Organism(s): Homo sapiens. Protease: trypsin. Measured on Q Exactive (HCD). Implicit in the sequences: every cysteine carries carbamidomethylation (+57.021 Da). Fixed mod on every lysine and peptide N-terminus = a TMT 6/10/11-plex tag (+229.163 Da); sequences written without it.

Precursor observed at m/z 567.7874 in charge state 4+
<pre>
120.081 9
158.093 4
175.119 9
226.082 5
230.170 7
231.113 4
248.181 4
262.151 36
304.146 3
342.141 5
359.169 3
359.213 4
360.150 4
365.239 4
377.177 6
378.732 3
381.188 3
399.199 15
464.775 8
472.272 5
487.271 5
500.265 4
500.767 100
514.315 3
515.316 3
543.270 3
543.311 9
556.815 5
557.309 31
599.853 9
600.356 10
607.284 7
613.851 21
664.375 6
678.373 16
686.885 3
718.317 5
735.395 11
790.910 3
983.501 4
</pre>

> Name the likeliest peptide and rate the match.
EQIREDILENQFM[Oxidation]DSR (prob. 90%)

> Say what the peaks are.
175.119 is y1, 262.151 is y2, 377.177 is y3, 359.213 is b1, 487.271 is b2, 600.356 is b3, 378.732 is b4++, 500.767 is b6++, 557.309 is b7++, 613.851 is b8++, 678.373 is b9++, 735.395 is b10++, 158.093 is y1-NH3, 359.169 is y3-H2O, 360.150 is y3-NH3, 607.284 is y5-CH4SO, 983.501 is b6-NH3, 790.910 is b11-NH3++, 120.081 is imm(F), 230.170 is intact tag